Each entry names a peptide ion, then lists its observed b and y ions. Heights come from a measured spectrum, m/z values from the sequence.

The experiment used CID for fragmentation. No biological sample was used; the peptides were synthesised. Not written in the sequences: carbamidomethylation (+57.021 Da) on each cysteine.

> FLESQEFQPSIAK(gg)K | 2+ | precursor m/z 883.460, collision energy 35
261.160	2	b2
389.251	10	y2
390.202	7	b3
460.288	20	y3
477.234	2	b4
573.372	3	y4
605.293	4	b5
645.346	2	y10²⁺
660.404	4	y5
688.862	3	y11²⁺
734.336	9	b6
753.383	2	y12²⁺
757.457	100	y6
810.407	3	b13²⁺
1009.463	17	b8
1032.584	16	y8
1161.626	9	y9
1289.685	7	y10
1306.631	3	b11
1376.717	3	y11
1377.668	11	b12
1619.806	1	b13

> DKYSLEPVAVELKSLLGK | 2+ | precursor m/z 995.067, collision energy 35
317.218	2	y3
407.193	4	b3
430.302	2	y4
494.225	3	b4
502.258	1	b9²⁺
517.334	6	y5
607.309	7	b5
627.395	4	y12²⁺
645.429	4	y6
672.856	1	b12²⁺
691.916	2	y13²⁺
736.351	26	b6
758.513	7	y7
791.974	2	y15²⁺
833.404	1	b7
836.961	2	b15²⁺
873.506	20	y16²⁺
887.556	12	y8
893.503	9	b16²⁺
922.014	3	b17²⁺
932.472	11	b8
937.554	34	y17²⁺
986.624	7	y9
1003.509	3	b9
1057.662	11	y10
1102.578	9	b10
1156.730	3	y11
1231.620	5	b11
1253.783	100	y12
1344.705	4	b12
1382.825	21	y13
1472.800	3	b13
1495.909	5	y14
1582.941	8	y15
1672.916	2	b15
1746.005	2	y16
1786.000	2	b16

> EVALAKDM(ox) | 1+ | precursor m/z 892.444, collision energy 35
281.080	6	y2
300.155	11	b3
409.175	59	y3
413.239	15	b4
480.212	62	y4
484.277	44	b5
593.296	45	y5
612.372	14	b6
664.333	56	y6
727.398	100	b7
763.402	14	y7

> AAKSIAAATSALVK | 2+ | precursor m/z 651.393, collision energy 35
246.181	2	y2
271.176	7	b3
342.706	1	b8²⁺
358.208	11	b4
359.265	4	y3
430.302	5	y4
436.745	2	b10²⁺
471.293	29	b5
472.264	7	b11²⁺
517.334	9	y5
528.806	1	b12²⁺
542.330	23	b6
578.340	2	b13²⁺
580.356	37	y12²⁺
613.367	16	b7
615.874	7	y13²⁺
618.382	19	y6
684.404	10	b8
689.419	33	y7
760.456	51	y8
785.452	5	b9
831.493	100	y9
872.484	3	b10
943.521	4	b11
944.578	43	y10
1031.609	70	y11
1056.605	7	b12
1155.673	10	b13
1159.704	2	y12

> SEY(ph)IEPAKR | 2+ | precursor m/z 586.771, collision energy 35
175.119	3	y1
217.082	4	b2
303.214	3	y2
357.219	5	y6²⁺
374.251	4	y3
460.112	39	b3
471.304	100	y4
478.734	47	y7²⁺
543.255	3	y8²⁺
573.196	15	b4
600.346	28	y5
702.238	19	b5
713.430	25	y6
799.291	1	b6
870.328	2	b7
956.460	15	y7
998.423	2	b8

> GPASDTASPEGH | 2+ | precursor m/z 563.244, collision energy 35
213.098	11	y2
226.119	14	b3
313.151	14	b4
428.178	35	b5
439.194	94	y4
450.688	2	y9²⁺
486.207	15	y10²⁺
526.226	100	y5
529.225	25	b6
534.733	15	y11²⁺
597.263	51	y6
600.262	37	b7
687.294	37	b8
698.310	80	y7
813.337	53	y8
900.369	58	y9
913.390	10	b10
970.411	6	b11
971.406	25	y10

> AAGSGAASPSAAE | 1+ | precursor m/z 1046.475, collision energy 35
344.156	2	b5
377.167	2	y4
474.219	89	y5
486.231	9	b7
561.251	48	y6
573.263	10	b8
632.289	9	y7
670.315	5	b9
703.326	7	y8
757.348	12	b10
760.347	8	y9
828.385	71	b11
847.379	7	y10
899.422	100	b12
904.401	42	y11
975.438	7	y12

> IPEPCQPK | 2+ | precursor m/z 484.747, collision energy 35
211.144	3	b2
244.166	4	y2
315.157	1	y5²⁺
340.187	5	b3
428.205	100	y7²⁺
629.308	30	y5
725.329	2	b6
758.350	11	y6
855.403	7	y7

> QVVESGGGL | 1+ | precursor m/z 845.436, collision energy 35
303.166	5	y4
327.203	8	b3
390.198	54	y5
456.245	45	b4
519.241	85	y6
543.277	24	b5
600.299	34	b6
618.309	100	y7
657.320	43	b7
714.342	64	b8
717.378	3	y8

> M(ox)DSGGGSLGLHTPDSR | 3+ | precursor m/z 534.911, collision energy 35
262.151	45	y2
263.070	33	b2
350.102	8	b3
356.672	3	y6²⁺
407.123	3	b4
413.214	3	y7²⁺
441.725	12	y8²⁺
464.145	2	b5
474.231	9	y4
498.267	9	y9²⁺
514.727	12	b11²⁺
541.783	2	y10²⁺
565.251	2	b12²⁺
570.294	10	y11²⁺
575.278	7	y5
598.805	20	y12²⁺
608.198	1	b7
627.315	58	y13²⁺
671.291	100	b14²⁺
712.337	4	y6
714.807	1	b15²⁺
721.282	1	b8
728.345	17	y15²⁺
778.304	1	b9
882.443	1	y8

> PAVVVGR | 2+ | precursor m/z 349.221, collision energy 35
169.097	61	b2
175.119	18	y1
215.642	2	y4²⁺
232.140	12	y2
265.176	4	y5²⁺
268.166	44	b3
300.695	5	y6²⁺
331.209	50	y3
367.234	19	b4
430.277	81	y4
466.302	14	b5
523.324	3	b6
529.346	100	y5
600.383	24	y6

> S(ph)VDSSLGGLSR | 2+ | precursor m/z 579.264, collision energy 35
175.119	5	y1
262.151	42	y2
267.074	12	b2
345.201	2	y7²⁺
375.235	15	y3
382.101	12	b3
432.257	38	y4
446.230	3	y9²⁺
469.133	15	b4
489.278	100	y5
495.764	3	y10²⁺
556.165	15	b5
602.362	41	y6
669.249	8	b6
689.394	27	y7
726.271	3	b7
776.426	28	y8
891.453	38	y9
896.376	10	b9
983.408	3	b10

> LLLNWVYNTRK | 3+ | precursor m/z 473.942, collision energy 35
227.175	8	b2
540.783	7	y8²⁺
597.325	100	y9²⁺
653.867	12	y10²⁺

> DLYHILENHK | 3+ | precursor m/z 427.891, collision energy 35
229.118	5	b2
445.746	4	y7²⁺
527.257	100	y4
568.280	1	b9²⁺
640.341	2	y5
753.425	2	y6